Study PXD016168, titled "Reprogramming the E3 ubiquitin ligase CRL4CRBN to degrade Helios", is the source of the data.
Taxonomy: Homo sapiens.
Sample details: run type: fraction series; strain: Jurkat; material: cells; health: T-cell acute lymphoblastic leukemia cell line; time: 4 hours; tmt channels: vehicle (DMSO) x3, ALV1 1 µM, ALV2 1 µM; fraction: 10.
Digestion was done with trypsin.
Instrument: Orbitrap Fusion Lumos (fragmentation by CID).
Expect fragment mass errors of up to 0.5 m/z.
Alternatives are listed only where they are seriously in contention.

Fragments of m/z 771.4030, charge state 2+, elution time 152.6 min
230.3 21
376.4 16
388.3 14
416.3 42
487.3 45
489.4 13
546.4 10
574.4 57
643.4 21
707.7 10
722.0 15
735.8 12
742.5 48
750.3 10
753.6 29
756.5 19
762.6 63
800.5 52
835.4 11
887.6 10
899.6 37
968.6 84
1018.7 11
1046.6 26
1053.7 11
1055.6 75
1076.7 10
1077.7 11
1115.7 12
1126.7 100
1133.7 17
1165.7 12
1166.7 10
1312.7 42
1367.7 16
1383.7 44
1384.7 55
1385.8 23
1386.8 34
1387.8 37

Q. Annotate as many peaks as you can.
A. a1 at 388.3, b1 at 416.3, b2 at 487.3, a3 at 546.4, b3 at 574.4, y5 at 643.4, y6 at 742.5, precursor-18^2 at 762.6, b5 at 800.5, b6 at 899.6, y8 at 968.6, a7 at 1018.7, b7 at 1046.6, y9 at 1055.6, b8-18 at 1115.7, y10 at 1126.7, b8 at 1133.7, b10 at 1367.7

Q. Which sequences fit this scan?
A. [TMT6plex]-WASPEVFSFSR
Estimated confidence: near certain